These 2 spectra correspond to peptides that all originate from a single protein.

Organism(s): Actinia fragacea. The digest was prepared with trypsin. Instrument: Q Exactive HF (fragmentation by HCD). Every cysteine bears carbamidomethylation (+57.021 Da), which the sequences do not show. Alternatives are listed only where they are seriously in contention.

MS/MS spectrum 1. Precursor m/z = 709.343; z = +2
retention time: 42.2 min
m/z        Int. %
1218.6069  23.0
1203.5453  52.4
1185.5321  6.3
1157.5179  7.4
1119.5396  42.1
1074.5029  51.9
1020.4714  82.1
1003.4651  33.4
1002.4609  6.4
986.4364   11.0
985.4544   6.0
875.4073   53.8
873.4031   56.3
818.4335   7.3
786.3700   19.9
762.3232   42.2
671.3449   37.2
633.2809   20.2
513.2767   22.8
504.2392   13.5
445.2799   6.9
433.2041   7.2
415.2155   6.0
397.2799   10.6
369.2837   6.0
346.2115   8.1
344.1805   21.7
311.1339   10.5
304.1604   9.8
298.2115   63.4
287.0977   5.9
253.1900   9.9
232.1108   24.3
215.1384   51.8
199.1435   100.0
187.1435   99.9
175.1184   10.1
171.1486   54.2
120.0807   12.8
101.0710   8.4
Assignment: TLEAQLEEAEER (99%)
Peak annotations: 187.14 (a2); 875.41 (y7); 1203.55 (y10); 1074.50 (y9); 215.14 (b2); 762.32 (y6); 1003.47 (y8); 344.18 (b3); 633.28 (y5); 504.24 (y4); 986.44 (y8-NH3); 175.12 (y1); 304.16 (y2); 101.07 (imm Q); 433.20 (y3); 1185.53 (y10-H2O); 985.45 (y8-H2O); 415.22 (b4)

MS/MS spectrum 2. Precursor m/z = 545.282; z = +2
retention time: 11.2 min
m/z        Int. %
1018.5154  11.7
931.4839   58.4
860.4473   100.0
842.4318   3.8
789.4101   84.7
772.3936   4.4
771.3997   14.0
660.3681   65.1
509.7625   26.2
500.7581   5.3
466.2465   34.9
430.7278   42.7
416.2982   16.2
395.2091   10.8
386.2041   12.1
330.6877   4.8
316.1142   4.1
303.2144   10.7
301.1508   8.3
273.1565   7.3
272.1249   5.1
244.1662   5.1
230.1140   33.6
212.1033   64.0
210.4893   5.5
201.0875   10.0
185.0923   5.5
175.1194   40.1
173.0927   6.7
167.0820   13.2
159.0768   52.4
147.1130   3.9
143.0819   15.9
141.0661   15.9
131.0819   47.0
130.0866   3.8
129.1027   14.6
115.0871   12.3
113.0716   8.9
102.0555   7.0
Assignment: ASAAEDELKR (99%)
Peak annotations: 860.45 (y7); 789.41 (y6); 660.37 (y5); 212.10 (b3-H2O); 931.48 (y8); 159.08 (b2); 131.08 (a2); 430.73 (y7^2); 175.12 (y1); 466.25 (y8^2); 230.11 (b3); 509.76 (y9^2); 416.30 (y3); 141.07 (b2-H2O); 143.08 (internal-AA); 771.40 (y6-H2O); 115.09 (internal-AA-CO); 386.20 (y6-H2O^2); 1018.52 (y9); 395.21 (y6^2); 303.21 (y2); 201.09 (internal-AE); 301.15 (b4); 273.16 (a4); 102.06 (imm E); 173.09 (internal-AE-CO); 500.76 (y9-H2O^2); 272.12 (internal-AAE); 330.69 (y5^2); 316.11 (internal-AED); 842.43 (y7-H2O)

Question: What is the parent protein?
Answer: Tropomyosin-like (LOC116303629, A0A6P8IPS3, Actinia tenebrosa).

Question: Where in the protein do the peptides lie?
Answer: ASAAEDELKR (22-31), TLEAQLEEAEER (185-196).

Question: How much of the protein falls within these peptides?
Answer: 22 of 242 residues (9%).